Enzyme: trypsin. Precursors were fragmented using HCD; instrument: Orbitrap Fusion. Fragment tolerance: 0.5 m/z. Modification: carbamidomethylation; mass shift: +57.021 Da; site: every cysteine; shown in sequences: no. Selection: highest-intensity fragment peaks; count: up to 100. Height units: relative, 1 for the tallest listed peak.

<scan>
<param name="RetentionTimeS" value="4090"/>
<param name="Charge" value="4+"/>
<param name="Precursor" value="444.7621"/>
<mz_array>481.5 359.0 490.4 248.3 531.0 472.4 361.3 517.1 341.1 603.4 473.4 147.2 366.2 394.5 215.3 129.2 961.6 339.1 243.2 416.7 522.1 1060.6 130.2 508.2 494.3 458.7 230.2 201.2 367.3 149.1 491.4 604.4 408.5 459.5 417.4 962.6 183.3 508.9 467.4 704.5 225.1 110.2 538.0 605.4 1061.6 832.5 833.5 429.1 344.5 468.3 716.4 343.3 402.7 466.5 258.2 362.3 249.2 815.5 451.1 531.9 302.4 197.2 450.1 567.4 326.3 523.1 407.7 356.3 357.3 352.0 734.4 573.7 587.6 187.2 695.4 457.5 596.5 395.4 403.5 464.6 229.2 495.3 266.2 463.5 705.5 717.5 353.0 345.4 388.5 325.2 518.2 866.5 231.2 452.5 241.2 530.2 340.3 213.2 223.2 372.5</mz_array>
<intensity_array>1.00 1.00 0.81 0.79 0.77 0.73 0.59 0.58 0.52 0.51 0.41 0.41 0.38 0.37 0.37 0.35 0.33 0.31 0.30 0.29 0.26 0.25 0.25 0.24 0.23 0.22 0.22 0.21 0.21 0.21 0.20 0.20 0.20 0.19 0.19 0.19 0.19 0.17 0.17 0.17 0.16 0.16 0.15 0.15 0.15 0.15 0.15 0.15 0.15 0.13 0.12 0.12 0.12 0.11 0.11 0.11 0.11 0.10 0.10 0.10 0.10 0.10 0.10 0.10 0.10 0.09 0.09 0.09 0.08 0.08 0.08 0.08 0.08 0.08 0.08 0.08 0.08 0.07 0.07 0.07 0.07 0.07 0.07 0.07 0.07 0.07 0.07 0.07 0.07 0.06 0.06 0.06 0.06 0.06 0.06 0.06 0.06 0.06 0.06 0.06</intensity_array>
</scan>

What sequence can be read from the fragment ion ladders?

The precursor's neutral mass is 1775.019 Da, given m/z 444.7621 and charge 4+.

y-ion ladder, read starting at the C-terminus, from H2O plus a proton (19.018):
y1 147.2: +128.2 = K/Q
y2 248.3: +101.1 = T
y3 361.3: +113.0 = L/I
y4 490.4: +129.1 = E
y5 603.4: +113.0 = L/I
y6 716.4: +113.0 = L/I
End of the y ladder to MH+: 1059.6 = residues not identified by this step

For the b series, read from the N-terminus and start from a proton (1.007):
b2 229.2: +228.2 = a gap, perhaps D + L/I, or E + V, or M + P, or N + N
b3 366.2: +137.0 = H
b4 494.3: +128.1 = K/Q
b6 704.5: +210.2 = a gap, perhaps L/I + P
b7 832.5: +128.0 = K/Q
b8 961.6: +129.1 = E
b9 1060.6: +99.0 = V

These singly charged ions give only part of the sequence: <228.2>H(K/Q)<210.2>(K/Q)EVLLELT(K/Q). Leu and Ile weigh the same, so both are written L.

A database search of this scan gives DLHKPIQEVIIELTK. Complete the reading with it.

228.2: DL, 228.111 by calculation
210.2: PI, 210.137 by calculation
The peptide's calculated mass is 1775.019 Da.

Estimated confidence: 99%
Fragment assignments: b8 2+ (481.5); y6 2+ (359.0); y4 (490.4); y2 (248.3); b9 2+ (531.0); y3 (361.3); y13 3+ (517.1); y5 (603.4); y1 (147.2); b3 (366.2); y1-H2O (129.2); b8 (961.6); b7 2+ (416.7); b9 (1060.6); b4 (494.3); y2-H2O (230.2); a2 (201.2); y4 iso1 (491.4); y5 iso1 (604.4); b8 iso1 (962.6); b6 (704.5); imm. H (110.2); b9 iso1 (1061.6); b7 (832.5); y6 (716.4); y3-H2O (343.3); y3 iso1 (362.3); y7 or b14 2+ (815.5); y5 2+ (302.4); b10 2+ (587.6); b2 (229.2); b4 iso1 (495.3); b6 iso1 (705.5); y6 iso1 (717.5)